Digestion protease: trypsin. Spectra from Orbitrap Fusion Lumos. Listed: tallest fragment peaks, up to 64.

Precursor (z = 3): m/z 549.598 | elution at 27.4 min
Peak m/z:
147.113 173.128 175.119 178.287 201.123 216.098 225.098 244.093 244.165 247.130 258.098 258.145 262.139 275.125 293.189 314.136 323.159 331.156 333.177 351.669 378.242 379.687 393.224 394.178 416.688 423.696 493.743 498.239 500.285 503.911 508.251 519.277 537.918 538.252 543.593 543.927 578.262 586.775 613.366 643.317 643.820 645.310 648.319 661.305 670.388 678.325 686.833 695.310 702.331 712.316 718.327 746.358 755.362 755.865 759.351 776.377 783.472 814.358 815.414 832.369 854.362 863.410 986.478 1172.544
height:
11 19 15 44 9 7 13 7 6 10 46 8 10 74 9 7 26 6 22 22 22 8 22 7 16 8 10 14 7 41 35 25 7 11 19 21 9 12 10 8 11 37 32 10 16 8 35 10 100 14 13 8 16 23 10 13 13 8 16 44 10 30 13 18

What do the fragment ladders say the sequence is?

Precursor (3+) at m/z 549.598: neutral mass 1645.772 Da.

Stepping through the y ions from the C-terminus, beginning from water plus a proton (19.018):
y1 175.119: +156.101 = R
y3 393.224: +218.105 = possibly A + F (order not shown)
y4 508.251: +115.027 = D
y5 645.310: +137.059 = H
y6 702.331: +57.021 = G
y7 815.414: +113.083 = L/I
y9 986.478: +171.064 = possibly G + N (order not shown)
y 1172.544: +186.066 = possibly W, or A + D, or E + G (order not shown)
Beyond the last y ion, up to the whole peptide (MH+): 474.24 = a gap, left open

Start at 1.007 (a proton) and follow the b series from the N-terminus:
b2 275.125: +274.118 = a mass that would fit H + H
b 661.305: +386.180 = a gap, left open
b 718.327: +57.022 = G
b 832.369: +114.042 = N

b 275.125 plus y 1172.544 differs from the neutral mass plus two protons by 200.12 = possibly L/I + S, or T + V (order not shown)

Putting the steps together: [gap 274.118][gap 200.12][gap 186.066]GNLGHD[gap 218.105]R. This is not a full sequence. Leu and Ile weigh the same, so both are written L.

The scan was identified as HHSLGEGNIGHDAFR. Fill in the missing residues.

- HH: calculated 274.118, observed 274.118
- SL: calculated 200.116, observed 200.12
- GE: calculated 186.064, observed 186.066
- AF: calculated 218.106, observed 218.105
The whole peptide comes to 1645.771 Da, against 1645.772 measured.

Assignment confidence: 99%
Matched peaks:
702.331  y6
275.125  b2
832.369  b8
503.911  y14^3
645.310  y5
686.833  y13^2
508.251  y4
323.159  y5^2
755.865  y14^2 M+1
351.669  y6^2
393.224  y3
543.927  precursor-NH3^3
543.593  precursor-H2O^3
173.128  int SL-CO
1172.544  y11
755.362  y14^2
815.414  y7
416.688  b8^2
175.119  y1
225.098  int HS
986.478  y9
718.327  b7
586.775  y11^2
643.820  y12^2 M+1
493.743  y9^2
661.305  b6
247.130  a2
201.123  int SL
578.262  y11-NH3^2
814.358  b8-H2O
678.325  y13-NH3^2
643.317  y12^2
258.145  int SLG
746.358  y14-H2O^2
244.093  int GEG
331.156  b6^2